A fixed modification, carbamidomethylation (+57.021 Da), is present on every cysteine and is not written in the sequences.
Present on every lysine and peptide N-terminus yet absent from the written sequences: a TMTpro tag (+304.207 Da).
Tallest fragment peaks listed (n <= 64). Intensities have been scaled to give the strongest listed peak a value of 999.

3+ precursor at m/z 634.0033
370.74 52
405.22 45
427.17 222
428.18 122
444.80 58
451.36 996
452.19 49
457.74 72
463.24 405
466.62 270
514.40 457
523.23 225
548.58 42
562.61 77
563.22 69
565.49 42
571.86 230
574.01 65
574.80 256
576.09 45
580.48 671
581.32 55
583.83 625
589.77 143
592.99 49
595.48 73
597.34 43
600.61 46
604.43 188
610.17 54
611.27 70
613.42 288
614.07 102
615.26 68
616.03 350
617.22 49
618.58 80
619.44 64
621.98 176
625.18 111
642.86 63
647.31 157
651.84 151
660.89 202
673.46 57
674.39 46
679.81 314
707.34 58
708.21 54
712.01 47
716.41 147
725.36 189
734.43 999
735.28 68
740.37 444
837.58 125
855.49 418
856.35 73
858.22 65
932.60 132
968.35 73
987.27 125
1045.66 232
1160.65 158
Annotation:
- b5, 734.43
- y1, 451.36
- y2, 580.48
- y7^2, 583.83
- b8-18^2, 514.40
- y3, 740.37
- y4, 855.49
- b2, 463.24
- b7^2, 466.62
- y7-18^2, 574.80
- b8, 1045.66
- b9-18^2, 571.86
- b8^2, 523.23
- b10^2, 660.89
- b11^2, 725.36
- b9, 1160.65
- b4, 647.31
- b10-18^2, 651.84
- b5-18 or b11-18^2, 716.41
- b7, 932.60
- y4+i, 856.35
- b7-18^2, 457.74
- b5+i, 735.28
- y2+i, 581.32
- y3^2, 370.74
- y1+i, 452.19
Best candidate: SAPSSPTLDCEK
P(correct): 99%
Modified residues: only the fixed ones
Formula: C68[13C]14H136N16[15N]4O28S
Theoretical neutral mass: 1898.9905 Da
Precursor error: -1.3 ppm
Share of listed intensity explained: 67%
Backbone bonds with an ion: 8 of 11
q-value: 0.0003
Protein match: Nuclear distribution protein nudE-like 1 (NDEL1, Q9GZM8)
Position in protein: 194-205
Neutral mass: 1898.988 Da

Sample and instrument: Sample species: Homo sapiens. Enzyme: trypsin. Acquired on Orbitrap Eclipse with CID. MS2 resolution: low (0.5 m/z tolerance).